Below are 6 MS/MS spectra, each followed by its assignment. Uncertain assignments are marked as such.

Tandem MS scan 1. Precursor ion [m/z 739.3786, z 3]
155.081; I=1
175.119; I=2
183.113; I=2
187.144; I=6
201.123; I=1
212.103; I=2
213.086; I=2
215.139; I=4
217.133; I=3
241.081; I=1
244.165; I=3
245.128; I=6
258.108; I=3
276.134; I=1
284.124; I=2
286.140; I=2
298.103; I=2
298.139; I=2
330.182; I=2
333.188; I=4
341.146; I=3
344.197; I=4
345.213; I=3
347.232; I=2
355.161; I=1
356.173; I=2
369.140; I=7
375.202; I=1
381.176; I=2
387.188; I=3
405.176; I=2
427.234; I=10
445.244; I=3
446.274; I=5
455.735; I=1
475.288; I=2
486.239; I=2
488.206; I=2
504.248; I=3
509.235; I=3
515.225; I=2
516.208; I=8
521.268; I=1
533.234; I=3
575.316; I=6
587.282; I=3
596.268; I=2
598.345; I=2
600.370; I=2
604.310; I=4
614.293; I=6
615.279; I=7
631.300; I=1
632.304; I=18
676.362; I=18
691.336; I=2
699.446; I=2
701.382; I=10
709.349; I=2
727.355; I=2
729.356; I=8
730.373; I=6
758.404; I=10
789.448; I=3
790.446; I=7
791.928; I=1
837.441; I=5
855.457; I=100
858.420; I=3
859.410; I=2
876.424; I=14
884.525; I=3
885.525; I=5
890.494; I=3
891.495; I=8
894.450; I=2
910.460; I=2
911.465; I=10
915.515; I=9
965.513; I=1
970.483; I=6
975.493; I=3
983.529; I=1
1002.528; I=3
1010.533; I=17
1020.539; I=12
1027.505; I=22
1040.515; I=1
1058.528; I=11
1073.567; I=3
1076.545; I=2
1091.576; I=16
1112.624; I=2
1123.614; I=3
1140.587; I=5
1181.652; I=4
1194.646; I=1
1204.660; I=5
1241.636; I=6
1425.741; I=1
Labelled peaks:
- 347.232: y3
- 475.288: y4
- 701.382: y6
- 758.404: y7
- 855.457: y8
- 970.483: y9
- 1027.505: y10
- 1140.587: y11
- 1241.636: y12
- 258.108: b2
- 533.234: b5
- 632.304: b6
- 729.356: b7
- 876.424: b8
- 975.493: b9
- 1076.545: b10
- 837.441: y8-H2O
- 241.081: b2-NH3
- 298.103: b3-NH3
- 369.140: b4-NH3
- 515.225: b5-H2O
- 516.208: b5-NH3
- 614.293: b6-H2O
- 615.279: b6-NH3
- 858.420: b8-H2O
- 1058.528: b10-H2O
- 604.310: a6
- 155.081: PG internal
- 183.113: VT-H2O internal
- 187.144: TL-CO internal
- 201.123: VT internal
- 213.086: DP internal
- 215.139: TL internal
- 217.133: PF-CO internal
- 245.128: PF internal
- 276.134: GAF internal
- 284.124: GPE internal
- 286.140: LGD internal
- 344.197: FVP internal
- 355.161: PEQ internal
- 375.202: GAFV internal
- 381.176: PGPE internal
- 387.188: TLGD internal
- 405.176: EGAF internal
- 445.244: PFVT internal
- 509.235: PGPEQ internal
- 596.268: PGPEQS internal
Likeliest peptide: QEGAFVPFVTLGDPGPEQSLK
Assignment confidence: 0.99
Chemical formula: C101H154N24O32

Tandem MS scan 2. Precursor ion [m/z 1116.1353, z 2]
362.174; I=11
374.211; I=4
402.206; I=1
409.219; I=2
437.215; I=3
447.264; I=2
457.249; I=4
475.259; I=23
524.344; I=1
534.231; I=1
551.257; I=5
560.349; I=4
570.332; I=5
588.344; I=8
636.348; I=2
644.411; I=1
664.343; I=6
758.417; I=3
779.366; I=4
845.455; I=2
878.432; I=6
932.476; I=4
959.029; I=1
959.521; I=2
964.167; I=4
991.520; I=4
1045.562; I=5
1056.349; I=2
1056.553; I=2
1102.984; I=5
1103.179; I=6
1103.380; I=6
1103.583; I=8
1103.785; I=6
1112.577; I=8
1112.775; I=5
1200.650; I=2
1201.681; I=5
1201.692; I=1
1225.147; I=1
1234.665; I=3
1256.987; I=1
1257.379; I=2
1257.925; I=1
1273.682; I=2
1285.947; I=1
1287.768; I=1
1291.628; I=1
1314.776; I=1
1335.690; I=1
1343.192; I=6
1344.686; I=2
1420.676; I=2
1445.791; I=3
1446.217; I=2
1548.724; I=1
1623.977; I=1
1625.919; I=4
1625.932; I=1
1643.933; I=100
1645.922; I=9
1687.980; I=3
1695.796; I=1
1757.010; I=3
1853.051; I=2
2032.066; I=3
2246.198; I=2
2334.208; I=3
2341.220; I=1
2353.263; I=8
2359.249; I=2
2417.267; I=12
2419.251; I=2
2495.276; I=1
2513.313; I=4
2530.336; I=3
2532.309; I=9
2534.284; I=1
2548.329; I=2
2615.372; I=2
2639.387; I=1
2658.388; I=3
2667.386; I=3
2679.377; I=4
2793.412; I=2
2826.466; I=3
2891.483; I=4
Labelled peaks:
- 644.411: y6
- 1287.768: y13
- 1643.933: y17
- 1757.010: y18
- 362.174: b3
- 475.259: b4
- 588.344: b5
- 1625.919: y17-H2O
- 457.249: b4-H2O
- 524.344: b5-CH4SO
- 570.332: b5-H2O
- 447.264: a4
- 560.349: a5
- 374.211: IM[Oxidation]L internal
Likeliest peptide: TIM[Oxidation]LIPTGTSVGLTSVSLGVIR
Assignment confidence: 0.60

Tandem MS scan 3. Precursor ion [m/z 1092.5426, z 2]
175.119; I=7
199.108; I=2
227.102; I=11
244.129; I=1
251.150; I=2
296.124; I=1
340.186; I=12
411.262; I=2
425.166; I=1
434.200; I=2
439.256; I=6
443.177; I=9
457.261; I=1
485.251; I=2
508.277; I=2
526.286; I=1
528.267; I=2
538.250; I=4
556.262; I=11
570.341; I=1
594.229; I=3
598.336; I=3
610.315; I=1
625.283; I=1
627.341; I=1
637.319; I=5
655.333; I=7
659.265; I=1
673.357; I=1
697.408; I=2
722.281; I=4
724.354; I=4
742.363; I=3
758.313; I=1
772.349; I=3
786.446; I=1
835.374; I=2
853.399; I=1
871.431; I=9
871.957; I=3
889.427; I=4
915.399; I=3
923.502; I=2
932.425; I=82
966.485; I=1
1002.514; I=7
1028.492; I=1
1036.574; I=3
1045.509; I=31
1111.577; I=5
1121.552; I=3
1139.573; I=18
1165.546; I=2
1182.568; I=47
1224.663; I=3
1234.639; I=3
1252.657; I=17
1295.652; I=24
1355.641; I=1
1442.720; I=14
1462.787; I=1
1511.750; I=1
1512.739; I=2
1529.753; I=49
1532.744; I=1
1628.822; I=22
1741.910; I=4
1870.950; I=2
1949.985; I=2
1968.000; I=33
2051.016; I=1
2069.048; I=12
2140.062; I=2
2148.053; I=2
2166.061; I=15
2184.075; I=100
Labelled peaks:
- 175.119: y1
- 434.200: y4
- 594.229: y5
- 835.374: y7
- 932.425: y8
- 1045.509: y9
- 1182.568: y10
- 1295.652: y11
- 1442.720: y12
- 1529.753: y13
- 1628.822: y14
- 1741.910: y15
- 1870.950: y16
- 1968.000: y17
- 2069.048: y18
- 443.177: b4
- 556.262: b5
- 655.333: b6
- 742.363: b7
- 889.427: b8
- 1002.514: b9
- 1139.573: b10
- 1252.657: b11
- 1462.787: b13
- 915.399: y8-NH3
- 1028.492: y9-NH3
- 1165.546: y10-NH3
- 1511.750: y13-H2O
- 1512.739: y13-NH3
- 1949.985: y17-H2O
- 296.124: b3-H2O
- 425.166: b4-H2O
- 538.250: b5-H2O
- 637.319: b6-H2O
- 724.354: b7-H2O
- 1121.552: b10-H2O
- 1234.639: b11-H2O
- 528.267: a5
- 1111.577: a10
- 1224.663: a11
- 2184.075: prec
- 199.108: TP internal
- 227.102: PE internal
- 251.150: LH internal
- 340.186: PEL internal
- 439.256: PELV internal
- 485.251: SFLH internal
- 526.286: PELVS internal
- 673.357: PELVSF internal
Likeliest peptide: DTPELVSFLHLPIQC[Carbamidomethyl]GSDR
Assignment confidence: 0.99
Chemical formula: C95H150N26O31S

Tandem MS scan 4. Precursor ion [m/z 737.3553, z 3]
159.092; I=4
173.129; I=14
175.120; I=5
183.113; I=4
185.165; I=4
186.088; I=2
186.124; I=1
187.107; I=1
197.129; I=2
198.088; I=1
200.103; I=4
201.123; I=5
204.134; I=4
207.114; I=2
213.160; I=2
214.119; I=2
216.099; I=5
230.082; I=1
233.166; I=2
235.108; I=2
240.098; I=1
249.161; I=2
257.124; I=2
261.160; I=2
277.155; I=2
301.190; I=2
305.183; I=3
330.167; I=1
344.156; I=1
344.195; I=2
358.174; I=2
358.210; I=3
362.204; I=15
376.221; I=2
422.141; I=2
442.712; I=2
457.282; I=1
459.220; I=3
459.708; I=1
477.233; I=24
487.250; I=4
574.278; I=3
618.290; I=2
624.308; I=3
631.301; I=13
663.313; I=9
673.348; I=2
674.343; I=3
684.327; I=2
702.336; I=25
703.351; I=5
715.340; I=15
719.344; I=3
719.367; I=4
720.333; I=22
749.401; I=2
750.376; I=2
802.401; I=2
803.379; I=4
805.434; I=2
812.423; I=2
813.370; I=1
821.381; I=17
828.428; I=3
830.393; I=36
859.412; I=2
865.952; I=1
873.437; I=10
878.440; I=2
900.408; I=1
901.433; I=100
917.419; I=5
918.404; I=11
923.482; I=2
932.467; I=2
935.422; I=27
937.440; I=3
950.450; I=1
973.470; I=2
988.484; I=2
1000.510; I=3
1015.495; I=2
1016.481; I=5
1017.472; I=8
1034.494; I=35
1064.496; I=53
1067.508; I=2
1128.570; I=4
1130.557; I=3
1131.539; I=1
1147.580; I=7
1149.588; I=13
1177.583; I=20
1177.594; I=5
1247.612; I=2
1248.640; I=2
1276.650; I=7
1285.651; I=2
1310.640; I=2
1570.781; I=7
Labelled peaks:
- 204.134: y2
- 301.190: y3
- 358.210: y4
- 457.282: y5
- 1128.570: y10
- 750.376: y14 2+
- 1570.781: y15
- 859.412: y16 2+
- 201.123: b2
- 330.167: b3
- 186.124: y2-H2O
- 187.107: y2-NH3
- 183.113: b2-H2O
- 918.404: b16-NH3 2+
- 173.129: a2
Likeliest peptide: TVEYM[Oxidation]ASQGVEHLYEVGPGK
Assignment confidence: 0.90
Chemical formula: C97H148N24O33S

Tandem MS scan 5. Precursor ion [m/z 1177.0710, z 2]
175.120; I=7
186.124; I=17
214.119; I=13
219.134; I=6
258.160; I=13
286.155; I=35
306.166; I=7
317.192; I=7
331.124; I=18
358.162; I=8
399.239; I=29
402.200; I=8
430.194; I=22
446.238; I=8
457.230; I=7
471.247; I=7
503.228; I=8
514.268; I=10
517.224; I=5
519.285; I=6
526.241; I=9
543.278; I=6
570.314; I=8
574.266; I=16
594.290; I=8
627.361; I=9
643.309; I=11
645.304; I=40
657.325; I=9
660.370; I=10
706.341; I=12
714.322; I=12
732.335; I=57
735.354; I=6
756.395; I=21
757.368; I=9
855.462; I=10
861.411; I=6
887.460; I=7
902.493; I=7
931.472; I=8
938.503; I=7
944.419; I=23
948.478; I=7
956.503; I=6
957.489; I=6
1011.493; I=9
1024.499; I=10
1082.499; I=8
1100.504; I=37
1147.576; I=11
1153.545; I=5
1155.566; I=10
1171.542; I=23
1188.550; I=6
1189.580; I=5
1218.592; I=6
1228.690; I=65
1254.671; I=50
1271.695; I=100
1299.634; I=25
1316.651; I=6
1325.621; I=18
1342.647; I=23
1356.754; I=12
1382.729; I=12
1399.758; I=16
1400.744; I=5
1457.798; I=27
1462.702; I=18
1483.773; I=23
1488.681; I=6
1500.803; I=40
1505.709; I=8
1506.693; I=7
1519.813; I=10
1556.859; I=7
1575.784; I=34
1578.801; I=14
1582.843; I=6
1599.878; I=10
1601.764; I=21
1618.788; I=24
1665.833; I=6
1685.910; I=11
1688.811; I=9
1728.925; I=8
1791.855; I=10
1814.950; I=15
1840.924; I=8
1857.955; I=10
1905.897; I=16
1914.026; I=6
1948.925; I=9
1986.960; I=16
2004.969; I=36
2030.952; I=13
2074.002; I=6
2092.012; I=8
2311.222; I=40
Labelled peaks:
- 219.134: y2
- 306.166: y3
- 735.354: y7
- 1011.493: y9
- 1578.801: y15
- 1665.833: y16
- 186.124: b2
- 503.228: b5
- 1342.647: b14
- 1505.709: b15
- 1618.788: b16
- 1948.925: b19
- 1024.499: b20 2+
- 1325.621: b14-NH3
- 1488.681: b15-NH3
- 1601.764: b16-NH3
- 1688.811: b17-NH3
- 2030.952: b20-NH3
Likeliest peptide: GKEGMNASPDGVAKYLSENVSSL
Assignment confidence: 0.90
Chemical formula: C99H161N27O37S

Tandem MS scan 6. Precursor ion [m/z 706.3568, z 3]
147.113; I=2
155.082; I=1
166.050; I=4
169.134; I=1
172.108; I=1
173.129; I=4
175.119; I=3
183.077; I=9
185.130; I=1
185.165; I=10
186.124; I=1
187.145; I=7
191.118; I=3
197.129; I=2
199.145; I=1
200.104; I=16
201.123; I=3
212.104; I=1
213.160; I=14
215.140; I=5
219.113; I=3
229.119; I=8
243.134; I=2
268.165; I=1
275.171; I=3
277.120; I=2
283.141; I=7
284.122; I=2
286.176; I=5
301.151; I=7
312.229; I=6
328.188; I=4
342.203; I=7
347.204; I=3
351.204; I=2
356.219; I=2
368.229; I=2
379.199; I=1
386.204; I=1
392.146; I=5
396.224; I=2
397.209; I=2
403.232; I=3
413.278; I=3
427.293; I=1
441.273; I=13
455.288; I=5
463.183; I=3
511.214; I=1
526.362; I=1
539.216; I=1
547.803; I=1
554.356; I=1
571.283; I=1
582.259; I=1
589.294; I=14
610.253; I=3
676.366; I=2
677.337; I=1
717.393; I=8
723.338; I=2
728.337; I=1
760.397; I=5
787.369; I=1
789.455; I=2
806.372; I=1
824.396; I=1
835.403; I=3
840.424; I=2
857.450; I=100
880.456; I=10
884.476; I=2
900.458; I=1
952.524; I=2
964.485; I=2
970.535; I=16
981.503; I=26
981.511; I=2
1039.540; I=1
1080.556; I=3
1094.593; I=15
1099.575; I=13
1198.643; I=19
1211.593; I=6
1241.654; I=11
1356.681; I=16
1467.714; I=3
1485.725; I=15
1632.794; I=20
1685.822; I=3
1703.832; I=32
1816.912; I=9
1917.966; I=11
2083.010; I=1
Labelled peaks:
- 147.113: y1
- 275.171: y3
- 403.232: y4
- 589.294: y6
- 717.393: y7
- 880.456: y8
- 981.503: y9
- 1094.593: y10
- 547.803: y10 2+
- 1241.654: y11
- 1356.681: y12
- 1485.725: y13
- 1632.794: y14
- 1703.832: y15
- 1816.912: y16
- 1917.966: y17
- 200.104: b2
- 301.151: b3
- 201.123: y2-NH3
- 386.204: y4-NH3
- 571.283: y6-H2O
- 964.485: y9-NH3
- 1467.714: y13-H2O
- 1685.822: y15-H2O
- 183.077: b2-NH3
- 283.141: b3-H2O
- 284.122: b3-NH3
- 396.224: b4-H2O
- 397.209: b4-NH3
- 172.108: a2
- 185.130: IA internal
- 186.124: KG internal
- 187.145: TI-CO internal
- 191.118: AF-CO internal
- 197.129: TI-H2O internal
- 215.140: TI internal
- 219.113: AF internal
- 268.165: TIA-H2O internal
- 277.120: FE internal
- 286.176: TIA internal
- 392.146: FED internal
- 463.183: AFED internal
- 539.216: FEDF internal
Likeliest peptide: AQTIAFEDFITYKGEQGAK
Assignment confidence: 0.99
Chemical formula: C96H145N23O31

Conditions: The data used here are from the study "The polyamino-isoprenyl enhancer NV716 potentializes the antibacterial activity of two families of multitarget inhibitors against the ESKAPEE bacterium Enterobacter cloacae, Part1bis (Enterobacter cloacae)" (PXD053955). The biological material was derived from Enterobacter cloacae. For digestion, trypsin was used. Spectrometer: Q Exactive Plus. Fragments with a clear isotope pattern were recalculated as singly charged ions.